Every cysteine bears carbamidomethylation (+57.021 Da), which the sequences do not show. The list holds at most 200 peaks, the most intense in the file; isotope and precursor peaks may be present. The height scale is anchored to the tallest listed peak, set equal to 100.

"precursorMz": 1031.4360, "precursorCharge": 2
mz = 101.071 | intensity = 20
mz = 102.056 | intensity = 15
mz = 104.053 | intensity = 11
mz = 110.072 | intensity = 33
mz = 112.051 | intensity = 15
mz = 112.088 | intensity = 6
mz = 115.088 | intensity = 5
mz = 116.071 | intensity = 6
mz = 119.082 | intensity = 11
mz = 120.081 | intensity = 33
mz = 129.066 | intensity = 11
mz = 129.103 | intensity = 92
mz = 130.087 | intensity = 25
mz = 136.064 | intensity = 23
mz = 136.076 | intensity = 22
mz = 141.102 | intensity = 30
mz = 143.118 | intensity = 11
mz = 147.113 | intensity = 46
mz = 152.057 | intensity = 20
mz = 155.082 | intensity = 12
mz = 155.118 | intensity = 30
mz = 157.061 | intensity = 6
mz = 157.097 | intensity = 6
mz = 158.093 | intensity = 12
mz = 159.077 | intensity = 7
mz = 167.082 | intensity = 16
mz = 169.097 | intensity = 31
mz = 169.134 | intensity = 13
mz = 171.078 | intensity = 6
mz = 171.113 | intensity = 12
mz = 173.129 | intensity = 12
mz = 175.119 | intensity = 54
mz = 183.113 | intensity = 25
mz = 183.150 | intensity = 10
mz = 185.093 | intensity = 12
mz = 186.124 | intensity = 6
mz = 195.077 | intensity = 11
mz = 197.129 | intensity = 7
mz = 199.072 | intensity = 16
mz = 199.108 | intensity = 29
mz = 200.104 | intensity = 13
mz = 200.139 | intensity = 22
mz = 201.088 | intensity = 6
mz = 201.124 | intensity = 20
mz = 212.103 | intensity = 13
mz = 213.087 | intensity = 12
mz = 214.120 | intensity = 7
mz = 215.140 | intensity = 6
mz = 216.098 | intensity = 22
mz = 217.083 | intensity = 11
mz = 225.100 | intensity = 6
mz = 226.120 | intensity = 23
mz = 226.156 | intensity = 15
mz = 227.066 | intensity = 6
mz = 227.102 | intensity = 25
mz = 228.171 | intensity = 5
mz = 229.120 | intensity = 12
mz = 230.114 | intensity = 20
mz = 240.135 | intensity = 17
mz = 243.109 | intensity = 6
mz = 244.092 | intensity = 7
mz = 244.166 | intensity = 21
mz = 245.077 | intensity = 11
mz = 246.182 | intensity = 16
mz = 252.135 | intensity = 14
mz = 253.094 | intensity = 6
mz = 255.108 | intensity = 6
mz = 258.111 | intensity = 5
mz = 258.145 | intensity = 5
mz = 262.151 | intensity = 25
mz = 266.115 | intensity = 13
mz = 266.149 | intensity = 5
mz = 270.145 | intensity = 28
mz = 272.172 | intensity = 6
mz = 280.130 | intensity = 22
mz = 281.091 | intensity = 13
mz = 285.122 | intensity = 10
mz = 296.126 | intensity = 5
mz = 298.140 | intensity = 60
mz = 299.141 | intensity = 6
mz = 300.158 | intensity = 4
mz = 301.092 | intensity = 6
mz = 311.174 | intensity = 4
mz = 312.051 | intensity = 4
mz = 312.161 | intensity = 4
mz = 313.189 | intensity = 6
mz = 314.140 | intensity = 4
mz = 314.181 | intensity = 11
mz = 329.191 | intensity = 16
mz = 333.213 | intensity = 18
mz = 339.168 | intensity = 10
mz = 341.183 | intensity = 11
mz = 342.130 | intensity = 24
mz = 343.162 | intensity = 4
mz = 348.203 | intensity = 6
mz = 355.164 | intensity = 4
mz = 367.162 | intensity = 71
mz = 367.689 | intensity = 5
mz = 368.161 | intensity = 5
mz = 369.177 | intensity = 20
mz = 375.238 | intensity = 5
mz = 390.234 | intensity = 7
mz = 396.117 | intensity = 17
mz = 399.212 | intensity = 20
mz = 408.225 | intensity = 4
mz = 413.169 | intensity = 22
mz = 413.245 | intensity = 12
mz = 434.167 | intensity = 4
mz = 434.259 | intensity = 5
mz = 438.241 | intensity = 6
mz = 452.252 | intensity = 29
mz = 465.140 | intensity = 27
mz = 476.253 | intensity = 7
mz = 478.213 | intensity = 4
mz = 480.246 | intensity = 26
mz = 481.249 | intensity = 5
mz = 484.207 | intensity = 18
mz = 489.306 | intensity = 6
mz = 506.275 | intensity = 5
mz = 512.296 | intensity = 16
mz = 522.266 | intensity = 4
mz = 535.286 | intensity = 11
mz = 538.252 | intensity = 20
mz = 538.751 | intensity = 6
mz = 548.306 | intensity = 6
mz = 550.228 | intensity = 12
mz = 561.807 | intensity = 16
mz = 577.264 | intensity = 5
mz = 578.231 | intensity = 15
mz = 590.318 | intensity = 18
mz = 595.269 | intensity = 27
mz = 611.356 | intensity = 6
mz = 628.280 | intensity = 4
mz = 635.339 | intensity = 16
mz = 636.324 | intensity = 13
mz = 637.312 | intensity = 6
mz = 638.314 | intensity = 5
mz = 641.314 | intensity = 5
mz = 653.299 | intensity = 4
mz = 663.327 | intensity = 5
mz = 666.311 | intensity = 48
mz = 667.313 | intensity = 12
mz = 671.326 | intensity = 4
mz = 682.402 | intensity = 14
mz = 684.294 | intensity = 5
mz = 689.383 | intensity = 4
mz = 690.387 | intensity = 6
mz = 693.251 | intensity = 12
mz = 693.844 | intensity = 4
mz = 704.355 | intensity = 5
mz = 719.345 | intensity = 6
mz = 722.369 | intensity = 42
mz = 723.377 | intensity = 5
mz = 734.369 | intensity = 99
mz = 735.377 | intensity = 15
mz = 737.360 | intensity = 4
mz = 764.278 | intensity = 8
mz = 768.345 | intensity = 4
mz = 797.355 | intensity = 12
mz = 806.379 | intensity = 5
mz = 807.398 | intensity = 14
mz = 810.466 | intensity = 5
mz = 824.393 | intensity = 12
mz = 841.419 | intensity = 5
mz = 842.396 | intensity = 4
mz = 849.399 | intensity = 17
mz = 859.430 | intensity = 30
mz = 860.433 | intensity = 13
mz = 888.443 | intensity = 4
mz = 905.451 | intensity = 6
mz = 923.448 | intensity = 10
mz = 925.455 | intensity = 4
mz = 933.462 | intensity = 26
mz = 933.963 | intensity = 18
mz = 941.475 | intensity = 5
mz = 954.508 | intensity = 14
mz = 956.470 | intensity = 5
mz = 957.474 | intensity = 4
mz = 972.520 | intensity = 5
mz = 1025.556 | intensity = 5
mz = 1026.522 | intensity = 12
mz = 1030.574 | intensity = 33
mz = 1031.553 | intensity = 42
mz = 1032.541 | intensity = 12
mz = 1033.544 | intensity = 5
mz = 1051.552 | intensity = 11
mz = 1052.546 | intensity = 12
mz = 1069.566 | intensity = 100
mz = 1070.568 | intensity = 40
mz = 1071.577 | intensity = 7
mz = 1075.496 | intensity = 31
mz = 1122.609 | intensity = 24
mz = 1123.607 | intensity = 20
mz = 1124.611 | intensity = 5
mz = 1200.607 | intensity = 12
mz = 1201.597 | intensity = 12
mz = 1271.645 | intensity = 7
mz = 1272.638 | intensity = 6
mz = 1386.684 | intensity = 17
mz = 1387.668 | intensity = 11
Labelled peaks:
  104.053 imm. M
  110.072 imm. H
  129.103 y1-H2O
  130.087 y1-NH3
  147.113 y1
  183.113 b2-H3PO4
  228.171 y2-H2O
  246.182 y2
  253.094 a2
  281.091 b2
  298.140 b3-H3PO4
  299.141 b3-H3PO4 iso1
  300.158 int IDA
  333.213 y3
  348.203 int PLH
  396.117 b3
  434.259 y4
  465.140 b4-H3PO4
  522.266 int PLHSS
  535.286 y10 2+
  548.306 y5
  635.339 y6
  636.324 y12 2+
  693.251 b6-H3PO4
  693.844 y13 2+
  704.355 y7-H2O
  722.369 y7
  723.377 y7 iso1
  841.419 y8-H2O
  842.396 y8-NH3
  859.430 y8
  860.433 y8 iso1
  954.508 y9-H2O
  972.520 y9
  1051.552 y10-H2O
  1052.546 y10-NH3
  1069.566 y10
  1070.568 y10 iso1
  1071.577 y10 iso2
  1200.607 y11
  1271.645 y12
  1272.638 y12 iso1
Top candidate: S(+79.97)IDS(+79.97)IDAMPLHSSNTSVK
Estimated confidence: 0.99
Could also be: none close
Modifications: phosphorylation on S1 and phosphorylation on S4 | Elemental formula: C79H134N22O36P2S | Precursor error: +2.3 ppm | Explained intensity: 27% | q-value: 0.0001 | Taxon: Neurospora crassa | Measured neutral mass: 2060.857 Da

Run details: Sample from Neurospora crassa. Digestion of the proteins employed trypsin. Instrument = Q Exactive.